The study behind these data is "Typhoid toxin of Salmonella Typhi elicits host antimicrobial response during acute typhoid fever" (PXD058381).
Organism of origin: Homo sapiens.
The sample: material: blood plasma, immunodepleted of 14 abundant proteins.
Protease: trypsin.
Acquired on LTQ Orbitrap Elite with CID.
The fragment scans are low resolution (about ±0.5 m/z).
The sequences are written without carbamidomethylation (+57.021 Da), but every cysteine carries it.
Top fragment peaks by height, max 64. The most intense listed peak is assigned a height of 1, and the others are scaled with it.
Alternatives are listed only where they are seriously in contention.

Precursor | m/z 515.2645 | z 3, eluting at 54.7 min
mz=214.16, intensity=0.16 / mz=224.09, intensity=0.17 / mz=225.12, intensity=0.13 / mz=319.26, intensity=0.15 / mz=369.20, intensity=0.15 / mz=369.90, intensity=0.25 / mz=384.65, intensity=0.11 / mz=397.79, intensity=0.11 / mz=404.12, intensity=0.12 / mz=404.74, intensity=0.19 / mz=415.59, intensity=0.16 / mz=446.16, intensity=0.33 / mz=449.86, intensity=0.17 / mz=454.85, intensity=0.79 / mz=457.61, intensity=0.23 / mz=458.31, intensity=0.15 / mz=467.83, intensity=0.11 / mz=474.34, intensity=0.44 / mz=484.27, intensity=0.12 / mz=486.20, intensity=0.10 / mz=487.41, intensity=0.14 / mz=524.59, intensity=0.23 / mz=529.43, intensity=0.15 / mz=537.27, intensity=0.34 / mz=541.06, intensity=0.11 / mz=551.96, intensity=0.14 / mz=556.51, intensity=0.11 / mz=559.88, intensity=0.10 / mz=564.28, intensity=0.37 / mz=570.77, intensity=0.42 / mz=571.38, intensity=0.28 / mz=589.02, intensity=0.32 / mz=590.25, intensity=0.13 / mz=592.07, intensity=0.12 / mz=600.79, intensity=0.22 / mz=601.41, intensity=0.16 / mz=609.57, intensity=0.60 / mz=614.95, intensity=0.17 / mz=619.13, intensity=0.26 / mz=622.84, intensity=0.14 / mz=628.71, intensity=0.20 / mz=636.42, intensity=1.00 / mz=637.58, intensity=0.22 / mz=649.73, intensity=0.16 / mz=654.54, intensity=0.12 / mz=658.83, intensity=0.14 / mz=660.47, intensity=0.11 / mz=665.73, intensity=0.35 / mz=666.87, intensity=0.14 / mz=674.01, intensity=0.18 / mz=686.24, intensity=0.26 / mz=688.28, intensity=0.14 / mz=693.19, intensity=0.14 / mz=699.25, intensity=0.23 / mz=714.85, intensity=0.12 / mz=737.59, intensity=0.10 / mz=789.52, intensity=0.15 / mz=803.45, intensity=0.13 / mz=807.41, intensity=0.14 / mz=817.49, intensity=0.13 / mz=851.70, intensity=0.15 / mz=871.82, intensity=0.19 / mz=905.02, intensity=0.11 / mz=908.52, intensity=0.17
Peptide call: VNIPLVTNEECQK
Probability correct: 0.99
Chemical formula: C65H110N18O23S | Calculated mass: 1542.7712 Da | Error: +0.3 ppm | Bond coverage: 7 of 12 | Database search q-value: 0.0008 | From protein: Plasma kallikrein (KLKB1, P03952) | Protein positions: 538-550 | Protein's organism: Homo sapiens | Observed mass: 1542.772 Da
Matched peaks: {"b2": 214.16, "b7^2": 369.20, "y6^2": 404.12, "y7^2": 454.85, "b5": 537.27, "y4": 564.28, "y10^2": 609.57, "b6": 636.42, "b6 M+1": 637.58, "y11^2": 665.73, "y5": 693.19, "b7": 737.59, "y6": 807.41, "y7": 908.52}